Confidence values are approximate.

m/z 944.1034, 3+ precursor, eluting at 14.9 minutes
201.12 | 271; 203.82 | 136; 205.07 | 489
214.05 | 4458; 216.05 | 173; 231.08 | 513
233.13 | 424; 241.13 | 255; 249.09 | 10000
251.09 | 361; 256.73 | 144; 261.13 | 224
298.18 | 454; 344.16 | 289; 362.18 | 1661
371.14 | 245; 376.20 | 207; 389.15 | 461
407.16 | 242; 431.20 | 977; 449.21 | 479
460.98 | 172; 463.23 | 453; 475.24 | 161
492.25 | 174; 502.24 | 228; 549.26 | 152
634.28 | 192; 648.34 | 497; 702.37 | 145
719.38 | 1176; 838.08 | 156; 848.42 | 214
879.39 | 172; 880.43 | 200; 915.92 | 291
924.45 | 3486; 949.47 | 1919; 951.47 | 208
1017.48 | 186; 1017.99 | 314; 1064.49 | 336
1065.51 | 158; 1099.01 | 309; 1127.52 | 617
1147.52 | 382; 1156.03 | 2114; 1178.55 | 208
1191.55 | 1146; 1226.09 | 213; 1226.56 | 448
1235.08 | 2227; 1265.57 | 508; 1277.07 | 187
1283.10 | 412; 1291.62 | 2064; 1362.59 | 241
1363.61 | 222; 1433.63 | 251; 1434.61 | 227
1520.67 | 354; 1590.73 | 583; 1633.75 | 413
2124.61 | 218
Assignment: TM[Oxidation]ISAGGYADTRPVESNDTEAGKSSNR
Assignment confidence: very strong, 99%
Error: +1.7 ppm
Backbone bonds with an ion: 18 of 26
Organism: Nitrospira moscoviensis
Order not shown by the fragments: T1-M2, A9-D10, T11-R12, P13-E15, G22-K23, S25-R27
Annotated peaks:
b2: 249.09
y17²⁺: 924.45
y24²⁺: 1235.08
y22²⁺: 1156.03
y25²⁺: 1291.62
y9: 949.47
b3: 362.18
y7: 719.38
y23²⁺: 1191.55
b4-H2O: 431.20
y21²⁺: 1127.52
y15: 1590.73
b2-H2O: 231.08
y12: 1265.57
y6: 648.34
b4: 449.21
b3-CH4SO: 298.18
y4: 463.23
y24-NH3²⁺: 1226.56
int M[Oxidation]I-CO: 233.13
y25-NH3²⁺: 1283.10
y22-NH3²⁺: 1147.52
y10: 1064.49
y19²⁺+i: 1017.99
y20²⁺: 1099.01
y17-NH3²⁺: 915.92
b3-H2O: 344.16
int IS: 201.12
b5-H2O: 502.24
int M[Oxidation]I: 261.13
y8: 848.42
y11: 1178.55
y3: 376.20
b7: 634.28
y19²⁺: 1017.48
y9²⁺: 475.24

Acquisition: Source organism: Nitrospira moscoviensis. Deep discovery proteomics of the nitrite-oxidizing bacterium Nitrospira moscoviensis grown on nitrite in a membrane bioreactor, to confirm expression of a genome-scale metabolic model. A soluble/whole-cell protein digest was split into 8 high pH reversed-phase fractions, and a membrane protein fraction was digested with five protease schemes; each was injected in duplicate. Recorded for this sample: strain: M-1; genome: NZ_CP011801.1; material: cells; medium: NOB mineral salts medium with nitrite; setting: membrane bioreactor, steady state; extract: membrane protein fraction (DDM solubilised). Cleavage enzyme: trypsin. The peptides were measured on Q Exactive.